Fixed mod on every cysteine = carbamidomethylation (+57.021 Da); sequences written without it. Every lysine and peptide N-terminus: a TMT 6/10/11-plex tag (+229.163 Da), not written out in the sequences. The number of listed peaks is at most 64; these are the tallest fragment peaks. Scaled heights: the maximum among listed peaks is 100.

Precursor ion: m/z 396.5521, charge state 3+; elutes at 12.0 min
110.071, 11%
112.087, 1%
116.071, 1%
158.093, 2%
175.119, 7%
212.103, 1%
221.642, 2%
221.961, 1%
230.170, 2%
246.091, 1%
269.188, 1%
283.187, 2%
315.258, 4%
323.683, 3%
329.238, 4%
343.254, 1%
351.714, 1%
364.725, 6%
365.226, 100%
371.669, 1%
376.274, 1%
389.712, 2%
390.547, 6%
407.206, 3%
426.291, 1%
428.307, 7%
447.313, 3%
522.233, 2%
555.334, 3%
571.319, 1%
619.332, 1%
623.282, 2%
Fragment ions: 110.071 Imm-H; 112.087 Imm-R-NH3; 158.093 y_1-NH3; 175.119 y_1; 230.170 cleaved tag; 283.187 b_3 2+; 329.238 b_1; 371.669 y_6-H2O 2+; 390.547 parent-H2O 3+; 407.206 y_3; 428.307 b_2; 522.233 y_4; 623.282 y_5
Best hit: VVHTDTMR
Chance of being right: 0.99
Alternatives: none in contention
Modifications: only the fixed ones
Elemental formula: C47[13C]4H87N14[15N]O15S
Explained intensity: 27%
Cleavages seen: 6 of 7
Residues the ladder does not order: T6-M7

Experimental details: Biological source: Oceanidesulfovibrio marinus. The sample: run type: fraction series; strain: CS1; material: cells. Digested with trypsin. These are HCD spectra acquired on Q Exactive Plus.